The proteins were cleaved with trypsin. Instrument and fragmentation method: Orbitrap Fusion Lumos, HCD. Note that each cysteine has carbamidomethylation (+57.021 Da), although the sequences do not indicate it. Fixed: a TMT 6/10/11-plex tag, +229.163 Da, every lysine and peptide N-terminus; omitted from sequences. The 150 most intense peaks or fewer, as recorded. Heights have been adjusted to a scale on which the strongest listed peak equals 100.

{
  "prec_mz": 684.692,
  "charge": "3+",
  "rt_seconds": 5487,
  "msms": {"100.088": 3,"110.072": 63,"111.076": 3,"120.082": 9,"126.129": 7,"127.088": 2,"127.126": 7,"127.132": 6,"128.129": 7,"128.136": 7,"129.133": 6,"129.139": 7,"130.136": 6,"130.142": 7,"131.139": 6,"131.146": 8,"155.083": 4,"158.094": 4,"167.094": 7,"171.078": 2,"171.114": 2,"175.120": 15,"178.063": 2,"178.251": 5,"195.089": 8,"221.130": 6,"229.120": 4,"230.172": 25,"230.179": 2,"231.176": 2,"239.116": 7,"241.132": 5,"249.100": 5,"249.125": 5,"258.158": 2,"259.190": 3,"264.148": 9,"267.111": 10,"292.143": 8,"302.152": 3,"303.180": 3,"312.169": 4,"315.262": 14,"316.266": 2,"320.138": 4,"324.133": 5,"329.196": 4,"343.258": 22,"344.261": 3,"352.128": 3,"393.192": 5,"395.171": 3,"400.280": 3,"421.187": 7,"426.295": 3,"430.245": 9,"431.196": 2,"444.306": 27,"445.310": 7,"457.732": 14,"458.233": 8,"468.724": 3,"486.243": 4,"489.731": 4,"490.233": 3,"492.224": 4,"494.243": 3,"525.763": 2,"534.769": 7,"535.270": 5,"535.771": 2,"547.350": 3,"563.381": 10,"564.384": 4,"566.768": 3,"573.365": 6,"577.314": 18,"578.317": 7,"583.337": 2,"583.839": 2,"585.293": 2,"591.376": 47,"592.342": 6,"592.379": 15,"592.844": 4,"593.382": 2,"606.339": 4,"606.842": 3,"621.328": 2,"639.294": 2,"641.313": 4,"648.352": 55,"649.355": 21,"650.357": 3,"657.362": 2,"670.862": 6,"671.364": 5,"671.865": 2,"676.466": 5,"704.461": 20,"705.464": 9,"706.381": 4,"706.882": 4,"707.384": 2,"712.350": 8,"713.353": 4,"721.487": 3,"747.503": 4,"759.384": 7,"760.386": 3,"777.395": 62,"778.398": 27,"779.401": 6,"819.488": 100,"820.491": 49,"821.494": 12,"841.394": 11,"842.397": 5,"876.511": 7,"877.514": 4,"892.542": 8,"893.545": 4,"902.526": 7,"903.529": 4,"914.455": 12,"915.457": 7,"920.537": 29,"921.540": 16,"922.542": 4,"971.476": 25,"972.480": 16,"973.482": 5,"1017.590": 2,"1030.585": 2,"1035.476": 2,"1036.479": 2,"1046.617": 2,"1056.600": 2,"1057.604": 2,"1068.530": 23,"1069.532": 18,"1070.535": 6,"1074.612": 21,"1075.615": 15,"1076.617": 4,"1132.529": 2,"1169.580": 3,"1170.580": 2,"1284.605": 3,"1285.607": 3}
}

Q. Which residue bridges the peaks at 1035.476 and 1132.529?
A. The residue matching the gap of 97.053 is proline (P), residue mass 97.053.

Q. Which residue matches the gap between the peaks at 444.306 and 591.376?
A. Gap: 147.070 | Match: phenylalanine (F) | Residue mass: 147.068

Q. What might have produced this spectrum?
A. ITFLDTPGHEAFTAM(ox)R, 99%

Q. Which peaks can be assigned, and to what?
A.
- immonium H, 110.072
- immonium H M+1, 111.076
- immonium F, 120.082
- tag reporter, 126.129
- int. PG-28, 127.088
- tag reporter, 127.126
- tag reporter, 127.132
- tag reporter, 128.129
- tag reporter, 128.136
- tag reporter, 129.133
- tag reporter, 129.139
- tag reporter, 130.136
- tag reporter, 130.142
- tag reporter, 131.139
- tag reporter, 131.146
- int. PG, 155.083
- y1-17, 158.094
- int. GH-28, 167.094
- y1, 175.120
- int. GH, 195.089
- int. TF-28, 221.130
- int. LD, 229.120
- tag ion, 230.172
- tag ion M+1, 231.176
- int. HE-28, 239.116
- int. HE-18, 249.100
- int. TF, 249.125
- y2-64, 258.158
- int. HE, 267.111
- int. PGH, 292.143
- a1, 315.262
- a1 M+1, 316.266
- int. GHE, 324.133
- y3-64, 329.196
- b1, 343.258
- b1 M+1, 344.261
- y3, 393.192
- int. GHEA, 395.171
- int. PGHE, 421.187
- b2-18, 426.295
- y4-64, 430.245
- b2, 444.306
- b2 M+1, 445.310
- y8-64^2, 457.732
- y8-64^2 M+1, 458.233
- y8^2, 489.731
- y8^2 M+1, 490.233
- int. PGHEA, 492.224
- y4, 494.243
- y10-64^2, 534.769
- y10-64^2 M+1, 535.270
- y10-64^2 M+2, 535.771
- a3, 563.381
- a3 M+1, 564.384
- y10^2, 566.768
- b3-18, 573.365
- y5-64, 577.314
- y5-64 M+1, 578.317
- b3, 591.376
- b3 M+1, 592.379
- b3 M+2, 593.382
- b9^2, 606.339
- b9^2 M+1, 606.842
- int. PGHEAF, 639.294
- y5, 641.313
- y6-64, 648.352
- y6-64 M+1, 649.355
- y6-64 M+2, 650.357
- b10^2, 670.862
- b10^2 M+1, 671.364
- b10^2 M+2, 671.865
- a4, 676.466
- b4, 704.461
- b4 M+1, 705.464
- b11^2, 706.381
- b11^2 M+1, 706.882
- b11^2 M+2, 707.384
- y6, 712.350
- y6 M+1, 713.353
- y7-64, 777.395
- y7-64 M+1, 778.398
- y7-64 M+2, 779.401
- b5, 819.488
- b5 M+1, 820.491
- b5 M+2, 821.494
- y7, 841.394
- y7 M+1, 842.397
- a6, 892.542
- a6 M+1, 893.545
- b6-18, 902.526
- b6-18 M+1, 903.529
- y8-64, 914.455
- y8-64 M+1, 915.457
- b6, 920.537
- b6 M+1, 921.540
- b6 M+2, 922.542
- y9-64, 971.476
- y9-64 M+1, 972.480
- y9-64 M+2, 973.482
- b7, 1017.590
- y9, 1035.476
- y9 M+1, 1036.479
- a8, 1046.617
- b8-18, 1056.600
- b8-18 M+1, 1057.604
- y10-64, 1068.530
- y10-64 M+1, 1069.532
- y10-64 M+2, 1070.535
- b8, 1074.612
- b8 M+1, 1075.615
- b8 M+2, 1076.617
- y10, 1132.529
- y11-64, 1169.580
- y11-64 M+1, 1170.580
- y12-64, 1284.605
- y12-64 M+1, 1285.607